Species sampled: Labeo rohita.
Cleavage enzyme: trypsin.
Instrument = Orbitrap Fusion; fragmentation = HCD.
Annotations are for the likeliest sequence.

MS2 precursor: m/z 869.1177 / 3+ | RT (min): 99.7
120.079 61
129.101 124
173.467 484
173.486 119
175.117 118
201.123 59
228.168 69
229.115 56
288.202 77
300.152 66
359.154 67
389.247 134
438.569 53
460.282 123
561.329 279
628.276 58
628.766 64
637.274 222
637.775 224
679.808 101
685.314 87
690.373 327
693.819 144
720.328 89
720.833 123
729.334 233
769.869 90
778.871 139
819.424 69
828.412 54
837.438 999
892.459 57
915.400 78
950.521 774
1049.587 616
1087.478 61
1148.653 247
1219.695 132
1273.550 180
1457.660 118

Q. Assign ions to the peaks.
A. y7 = 837.438; y8 = 950.521; y9 = 1049.587; y6 = 690.373; y5 = 561.329; y10 = 1148.653; b14²⁺ = 729.334; b12²⁺+i = 637.775; b12²⁺ = 637.274; b12 = 1273.550; b13²⁺ = 693.819; b15²⁺ = 778.871; y3 = 389.247; y11 = 1219.695; y4 = 460.282; b14-H2O²⁺+i = 720.833; b14 = 1457.660; y1 = 175.117; b15-H2O²⁺ = 769.869; b14-H2O²⁺ = 720.328; b8 = 915.400; y2 = 288.202; y7-H2O = 819.424; b2 = 228.168; int TAAD = 359.154; int ADL = 300.152; b12-NH3²⁺ = 628.766; b10 = 1087.478; immonium F = 120.079; int DL-CO = 201.123; b12-H2O²⁺ = 628.276; int DL = 229.115

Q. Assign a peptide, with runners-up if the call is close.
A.
1) VKEDAEDQTAADLAVVLFETATLR 99%

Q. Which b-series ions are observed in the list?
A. b2, b8, b10, b12, b13, b14 and b15.

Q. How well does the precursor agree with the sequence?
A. Referenced to the computed m/z of 869.1167, the error is +1.1 ppm.

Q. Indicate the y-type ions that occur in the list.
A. y1, y2, y3, y4, y5, y6, y7, y8, y9, y10 and y11.

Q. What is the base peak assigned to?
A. m/z 837.438 is identified as y7, representing the last 7 residues (FETATLR), charge 1+.